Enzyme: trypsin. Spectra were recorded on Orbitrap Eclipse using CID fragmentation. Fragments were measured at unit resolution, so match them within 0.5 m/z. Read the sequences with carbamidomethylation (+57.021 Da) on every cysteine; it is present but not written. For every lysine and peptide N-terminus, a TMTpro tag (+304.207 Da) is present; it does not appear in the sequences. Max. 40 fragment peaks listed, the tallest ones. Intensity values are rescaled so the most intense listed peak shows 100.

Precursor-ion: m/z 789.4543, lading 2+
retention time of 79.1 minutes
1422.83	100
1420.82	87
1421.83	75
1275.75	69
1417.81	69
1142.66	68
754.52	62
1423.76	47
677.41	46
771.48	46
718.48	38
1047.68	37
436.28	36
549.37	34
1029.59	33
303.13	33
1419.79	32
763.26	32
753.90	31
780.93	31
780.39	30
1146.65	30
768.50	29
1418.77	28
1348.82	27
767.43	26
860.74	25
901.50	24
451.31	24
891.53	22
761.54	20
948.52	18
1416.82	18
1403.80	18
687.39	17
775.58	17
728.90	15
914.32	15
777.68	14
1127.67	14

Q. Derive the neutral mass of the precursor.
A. That works out to 1576.894 Da: (m/z − 1.00728) × 2.

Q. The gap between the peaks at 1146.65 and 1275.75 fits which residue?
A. A residue mass of 129.04, that of glutamate (E), matches the observed gap of 129.10.

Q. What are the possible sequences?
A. MLQLTGVVEQR
Probability: 99%

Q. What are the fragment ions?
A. b9 at 1275.75, y10 at 1142.66, b3 at 677.41, b7 at 1047.68, b1 at 436.28, b2 at 549.37, y9 at 1029.59, y2 at 303.13, precursor-H2O²⁺ at 780.93, b8 at 1146.65, y8 at 901.50, y8²⁺ at 451.31, b5 at 891.53, b6 at 948.52, b10 at 1403.80, y6 at 687.39

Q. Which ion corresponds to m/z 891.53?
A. The signal at m/z 891.53 is annotated b5: the first 5 residues (MLQLT), charge 1+.

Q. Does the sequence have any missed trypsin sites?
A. None present.

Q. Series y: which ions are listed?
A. y2, y6, y8, y9 and y10.